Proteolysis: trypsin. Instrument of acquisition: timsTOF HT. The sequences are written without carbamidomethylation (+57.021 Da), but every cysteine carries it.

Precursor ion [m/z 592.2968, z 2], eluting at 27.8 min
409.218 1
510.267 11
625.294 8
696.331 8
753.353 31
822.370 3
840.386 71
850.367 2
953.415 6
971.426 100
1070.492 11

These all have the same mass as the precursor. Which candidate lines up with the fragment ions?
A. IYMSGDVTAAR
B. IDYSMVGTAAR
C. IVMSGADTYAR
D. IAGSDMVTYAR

C = IVMSGADTYAR. Per candidate, the matched b and y ions number 1 for A, 1 for B, 8 for C and 3 for D.

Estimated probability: 99%
Matched peaks: 409.218 (y3), 510.267 (y4), 625.294 (y5), 696.331 (y6), 753.353 (y7), 840.386 (y8), 971.426 (y9), 1070.492 (y10), 822.370 (y8-18), 953.415 (y9-18)